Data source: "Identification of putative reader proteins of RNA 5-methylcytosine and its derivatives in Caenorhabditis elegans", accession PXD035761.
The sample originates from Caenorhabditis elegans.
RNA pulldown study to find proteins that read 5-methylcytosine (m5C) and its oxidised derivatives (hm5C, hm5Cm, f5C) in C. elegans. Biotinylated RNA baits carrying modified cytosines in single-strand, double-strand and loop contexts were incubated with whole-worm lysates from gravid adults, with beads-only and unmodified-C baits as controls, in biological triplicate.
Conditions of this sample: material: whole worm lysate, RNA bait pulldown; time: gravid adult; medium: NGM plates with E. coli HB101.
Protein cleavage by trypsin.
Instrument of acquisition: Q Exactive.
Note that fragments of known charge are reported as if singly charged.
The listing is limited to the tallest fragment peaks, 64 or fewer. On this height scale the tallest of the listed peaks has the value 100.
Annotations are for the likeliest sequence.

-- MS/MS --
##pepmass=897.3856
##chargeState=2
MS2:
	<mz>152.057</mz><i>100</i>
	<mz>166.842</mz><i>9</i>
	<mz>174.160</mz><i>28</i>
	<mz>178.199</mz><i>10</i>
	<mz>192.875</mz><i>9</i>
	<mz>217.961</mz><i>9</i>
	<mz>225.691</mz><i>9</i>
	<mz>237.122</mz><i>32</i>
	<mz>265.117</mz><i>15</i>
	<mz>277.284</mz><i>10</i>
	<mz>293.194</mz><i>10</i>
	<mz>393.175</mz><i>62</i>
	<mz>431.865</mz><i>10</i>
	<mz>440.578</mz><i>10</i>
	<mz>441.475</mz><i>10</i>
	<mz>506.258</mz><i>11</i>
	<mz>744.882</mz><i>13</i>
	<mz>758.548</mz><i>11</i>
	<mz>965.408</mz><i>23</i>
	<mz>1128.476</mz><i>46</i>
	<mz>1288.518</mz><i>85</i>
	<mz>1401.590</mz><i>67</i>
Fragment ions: 965.408 y8; 1128.476 y9; 1401.590 y11; 265.117 b2; 393.175 b3; 506.258 b4; 237.122 a2
Leading candidate: TYQLC[Carbamidomethyl]YAEMC[Carbamidomethyl]GIER
Reliability: probable, 90%
Formula: C75H116N20O25S3; Precursor error: -0.9 ppm; Explained intensity: 44%; Protein match: Rho-GAP domain-containing protein (srgp-1, Q19370); Observed mass: 1792.757 Da